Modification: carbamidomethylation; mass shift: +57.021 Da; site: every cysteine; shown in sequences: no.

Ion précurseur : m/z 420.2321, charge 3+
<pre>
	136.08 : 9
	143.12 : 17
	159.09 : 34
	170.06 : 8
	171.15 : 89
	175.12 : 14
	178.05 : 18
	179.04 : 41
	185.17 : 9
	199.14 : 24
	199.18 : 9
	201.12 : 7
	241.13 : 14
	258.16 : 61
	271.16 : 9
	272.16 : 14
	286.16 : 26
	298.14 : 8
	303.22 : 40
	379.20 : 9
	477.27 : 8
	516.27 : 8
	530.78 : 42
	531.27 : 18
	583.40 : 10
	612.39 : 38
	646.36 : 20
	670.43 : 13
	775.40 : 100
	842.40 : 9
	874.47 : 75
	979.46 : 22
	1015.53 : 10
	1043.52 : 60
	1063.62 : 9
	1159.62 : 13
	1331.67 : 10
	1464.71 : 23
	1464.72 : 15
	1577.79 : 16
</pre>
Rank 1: VVWVEDLDKR (99%)
Mods: none
Monoisotopic mass: 1257.6717 Da
Precursor error: +2.2 ppm
Bonds covered: 7 of 9
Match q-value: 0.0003
Protein: ATP-dependent RNA helicase DDX3Y (DDX3Y, O15523)
Measured neutral mass: 1257.674 Da
Order not fixed by the main ion series: D6-D8
Ions assigned:
<pre>
	136.08 : 9 "?"
	143.12 : 17 "?"
	159.09 : 34 "imm(W)"
	170.06 : 8 "?"
	171.15 : 89 "a2"
	175.12 : 14 "y1"
	178.05 : 18 "?"
	179.04 : 41 "?"
	185.17 : 9 "?"
	199.14 : 24 "b2"
	199.18 : 9 "?"
	201.12 : 7 "?"
	241.13 : 14 "?"
	258.16 : 61 "internal VW-CO"
	271.16 : 9 "?"
	272.16 : 14 "?"
	286.16 : 26 "internal VW"
	298.14 : 8 "?"
	303.22 : 40 "y2"
	379.20 : 9 "?"
	477.27 : 8 "?"
	516.27 : 8 "?"
	530.78 : 42 "y8²⁺"
	531.27 : 18 "?"
	583.40 : 10 "?"
	612.39 : 38 "?"
	646.36 : 20 "y5"
	670.43 : 13 "?"
	775.40 : 100 "y6"
	842.40 : 9 "?"
	874.47 : 75 "y7"
	979.46 : 22 "?"
	1015.53 : 10 "?"
	1043.52 : 60 "y8-NH3"
	1063.62 : 9 "?"
	1159.62 : 13 "y9"
	1331.67 : 10 "?"
	1464.71 : 23 "?"
	1464.72 : 15 "?"
	1577.79 : 16 "?"
</pre>

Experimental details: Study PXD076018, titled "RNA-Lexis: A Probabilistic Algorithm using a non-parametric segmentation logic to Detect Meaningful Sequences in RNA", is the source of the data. Sample source (organism): Homo sapiens. Digest: trypsin. Tandem mass spectra were obtained on Orbitrap Exploris 480. The peak lists were processed by MaxQuant, which moves fragments of known charge to their 1+ m/z.